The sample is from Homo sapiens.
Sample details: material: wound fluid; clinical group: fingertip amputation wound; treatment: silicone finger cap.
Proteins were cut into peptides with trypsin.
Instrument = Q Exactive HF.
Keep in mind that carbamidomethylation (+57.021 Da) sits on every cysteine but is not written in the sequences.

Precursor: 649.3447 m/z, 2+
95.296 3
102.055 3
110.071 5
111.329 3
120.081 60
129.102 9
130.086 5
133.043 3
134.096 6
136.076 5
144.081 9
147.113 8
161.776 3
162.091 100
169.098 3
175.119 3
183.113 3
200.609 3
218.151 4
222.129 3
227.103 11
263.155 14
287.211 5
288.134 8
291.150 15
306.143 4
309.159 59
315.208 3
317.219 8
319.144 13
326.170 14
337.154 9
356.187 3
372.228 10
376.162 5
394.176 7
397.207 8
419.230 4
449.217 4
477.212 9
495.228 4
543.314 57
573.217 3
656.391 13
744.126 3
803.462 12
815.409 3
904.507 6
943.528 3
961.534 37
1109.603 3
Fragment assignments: y1 (147.113), y2 (218.151), y3 (317.219), y5 (543.314), y6 (656.391), y7 (803.462), y8 (904.507), y9 (961.534), b2 (337.154), b3 (394.176), b4 (495.228), y1-H2O (129.102), y1-NH3 (130.086), y5-H2O++ (263.155), y9-H2O (943.528), b2-H2O (319.144), b3-H2O (376.162), b4-H2O (477.212), a1 (162.091), a2 (309.159), int(PE) (227.103), int(FGT-H2O) (288.134), int(FGT) (306.143), int(PEV) (326.170), int(PEVA) (397.207), int(GTFL) (419.230), immonium E (102.055), immonium F (120.081)
Call: (+42.01)-FFGTFLPEVAK
Conf.: 0.70